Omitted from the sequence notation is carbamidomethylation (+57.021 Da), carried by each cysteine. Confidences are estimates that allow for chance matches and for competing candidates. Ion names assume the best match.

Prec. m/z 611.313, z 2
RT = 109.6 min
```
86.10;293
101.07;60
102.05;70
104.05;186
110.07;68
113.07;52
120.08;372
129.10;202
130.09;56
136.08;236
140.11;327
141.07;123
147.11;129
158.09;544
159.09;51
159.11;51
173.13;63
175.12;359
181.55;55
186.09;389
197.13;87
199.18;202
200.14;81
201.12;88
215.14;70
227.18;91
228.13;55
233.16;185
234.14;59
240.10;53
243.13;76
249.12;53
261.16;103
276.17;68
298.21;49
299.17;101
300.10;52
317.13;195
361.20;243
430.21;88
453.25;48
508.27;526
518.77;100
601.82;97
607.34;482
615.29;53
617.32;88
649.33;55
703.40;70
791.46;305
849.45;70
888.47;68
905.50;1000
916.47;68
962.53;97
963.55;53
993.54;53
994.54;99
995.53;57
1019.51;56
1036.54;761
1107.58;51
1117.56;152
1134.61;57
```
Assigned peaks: y1+ (175.12), y2+ (361.20), y3+ (508.27), y4+ (607.34), y5+ (791.46), y6+ (905.50), y6++ (453.25), y7+ (1036.54), y7++ (518.77), y8+ (1107.58), b2+ (186.09), b3+ (317.13), b5+ (615.29), y6-NH3+ (888.47), y7-NH3+ (1019.51), b3-NH3+ (300.10), a2+ (158.09), internal NK(+56.03) (299.17), internal MNK(+56.03) (430.21), imm M (104.05), imm F (120.08), imm W (159.09)
Sequences that fit:
1. NAMNK(+56.03)VFWR (strong, 90%)
Modified residues: propionylation on K5; Monoisotopic mass: 1220.6124 Da; Share of listed intensity explained: 59%; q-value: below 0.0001; Precursor neutral mass: 1220.611 Da; Order not shown by the fragments: none

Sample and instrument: Organisms in this study: Escherichia coli and Homo sapiens. Conditions of this sample: strain: A549; material: cells; treatment: 4% formaldehyde fixation; dose: 1 mM labeling reagent; time: 30 min labeling; medium: Ham's F-12K with 10% FBS. Proteins were digested with trypsin. Precursors were fragmented using HCD; instrument: Orbitrap Eclipse.